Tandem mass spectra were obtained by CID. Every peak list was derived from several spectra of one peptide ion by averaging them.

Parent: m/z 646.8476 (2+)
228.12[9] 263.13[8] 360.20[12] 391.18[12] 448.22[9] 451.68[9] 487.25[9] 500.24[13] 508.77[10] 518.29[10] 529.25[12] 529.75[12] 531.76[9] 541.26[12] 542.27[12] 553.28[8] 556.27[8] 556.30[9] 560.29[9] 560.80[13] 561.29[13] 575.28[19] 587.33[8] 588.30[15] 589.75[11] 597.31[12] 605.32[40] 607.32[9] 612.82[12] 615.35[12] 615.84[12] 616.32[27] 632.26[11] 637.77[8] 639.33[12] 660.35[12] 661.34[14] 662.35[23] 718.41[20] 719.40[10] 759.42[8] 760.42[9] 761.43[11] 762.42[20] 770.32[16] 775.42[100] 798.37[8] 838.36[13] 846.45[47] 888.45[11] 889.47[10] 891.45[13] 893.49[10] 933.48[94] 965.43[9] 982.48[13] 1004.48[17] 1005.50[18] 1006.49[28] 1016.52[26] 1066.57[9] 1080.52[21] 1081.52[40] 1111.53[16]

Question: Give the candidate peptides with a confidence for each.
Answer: VLM[Oxidation]SAGLSTELR
Assignment confidence: 0.99

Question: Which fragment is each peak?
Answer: 518.29 (y4), 605.32 (y5), 718.41 (y6), 846.45 (y8), 933.48 (y9), 1080.52 (y10), 597.31 (y11++), 360.20 (b3), 575.28 (b6), 1005.50 (b10), 587.33 (y5-H2O), 588.30 (y5-NH3), 1016.52 (y10-CH4SO), 531.76 (y10-H2O++), 500.24 (b5-H2O)

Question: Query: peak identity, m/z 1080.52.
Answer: The peak at m/z 1080.52 is the ion y10, which here means the last 10 residues (MSAGLSTELR), charge 1+.

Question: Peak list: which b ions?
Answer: b3, b6 and b10.

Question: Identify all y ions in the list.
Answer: y4, y5, y6, y8, y9, y10 and y11.